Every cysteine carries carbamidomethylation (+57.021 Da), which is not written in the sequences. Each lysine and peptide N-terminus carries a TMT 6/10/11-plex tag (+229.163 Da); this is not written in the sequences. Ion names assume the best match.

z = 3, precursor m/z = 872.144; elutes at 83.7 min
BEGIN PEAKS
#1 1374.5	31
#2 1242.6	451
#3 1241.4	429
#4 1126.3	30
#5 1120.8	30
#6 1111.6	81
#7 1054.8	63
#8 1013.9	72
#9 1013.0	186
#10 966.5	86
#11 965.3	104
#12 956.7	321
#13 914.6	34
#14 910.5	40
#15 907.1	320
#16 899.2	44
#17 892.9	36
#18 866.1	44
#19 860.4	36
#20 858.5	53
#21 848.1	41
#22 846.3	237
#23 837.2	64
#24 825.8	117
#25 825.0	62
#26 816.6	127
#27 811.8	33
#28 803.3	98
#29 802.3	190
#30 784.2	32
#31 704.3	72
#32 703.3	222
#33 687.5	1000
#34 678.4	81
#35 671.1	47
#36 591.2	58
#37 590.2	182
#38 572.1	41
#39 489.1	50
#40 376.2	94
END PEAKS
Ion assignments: 376.2 = y1 +K; 489.1 = y2 +L; 590.2 = y3 +T; 703.3 = y4 +I; 802.3 = y5 +V; 965.3 = y6 +Y; 687.5 = y10++; 858.5 = y13++ +NLD; 1111.6 = y17++; 899.2 = b5; 1126.3 = b7 +NL; 1241.4 = b8 +D; 825.8 = b12++; 907.1 = b13++ +Y; 956.7 = b14++ +V; 1013.0 = b15++ +I; 572.1 = y3-H2O; 784.2 = y5-H2O; 678.4 = y10-H2O++; 816.6 = b12-NH3++ or b12-H2O++; 866.1 = p-H2O+++; 591.2 = y3 isotope; 803.3 = y5 isotope
Putative peptide: YYTIENLDPSSHYVITLK
Posterior probability: 0.99
Mods: only the fixed ones | Elemental formula: C116[13C]8H190N24[15N]2O35 | Calculated monoisotopic mass: 2613.4096 Da | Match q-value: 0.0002 | Source protein: Neogenin (Neo1, P97798) | Residues: 824-841 | Neutral mass: 2613.410 Da

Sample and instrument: The material is from Mus musculus. Proteolytic enzyme: trypsin. Fragmentation | CID. Low-resolution MS/MS; allow 0.5 m/z on fragment masses.